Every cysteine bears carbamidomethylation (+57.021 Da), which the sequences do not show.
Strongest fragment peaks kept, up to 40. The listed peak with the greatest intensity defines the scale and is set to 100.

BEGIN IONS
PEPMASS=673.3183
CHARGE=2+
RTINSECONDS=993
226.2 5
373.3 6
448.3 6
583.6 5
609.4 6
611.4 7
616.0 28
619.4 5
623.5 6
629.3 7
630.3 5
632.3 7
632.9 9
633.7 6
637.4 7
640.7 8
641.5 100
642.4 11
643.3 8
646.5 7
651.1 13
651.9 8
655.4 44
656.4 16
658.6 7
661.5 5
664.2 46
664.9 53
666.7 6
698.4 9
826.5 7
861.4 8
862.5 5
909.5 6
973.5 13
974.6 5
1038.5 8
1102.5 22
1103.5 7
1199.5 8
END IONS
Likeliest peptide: DKEM[+15.9949]QSYSTLK
How sure: very strong
Mods: oxidation on M4
Chemical formula: C56H92N14O22S
Precursor mass error: -0.8 ppm
Intensity explained: 31%
Bonds covered: 8 of 10
Residues the ladder does not order: S8-L10
Marked peaks:
226.2  b2-H2O
373.3  b3
448.3  y4
611.4  y5
616.0  y10^2
664.2  prec-H2O^2
698.4  y6
826.5  y7
973.5  y8
974.6  y8 13C
1102.5  y9
1103.5  y9 13C
1199.5  b10

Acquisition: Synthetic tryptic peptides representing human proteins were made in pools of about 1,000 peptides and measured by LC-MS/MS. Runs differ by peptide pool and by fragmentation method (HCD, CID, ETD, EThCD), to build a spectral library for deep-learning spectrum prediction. Experimental condition: run type: standard; material: synthetic tryptic peptide pool. The measurements used Orbitrap Fusion ETD as the mass spectrometer and CID for fragmentation. Fragment masses are of low resolution, good to about 0.5 m/z. The sample consists of synthetic peptides.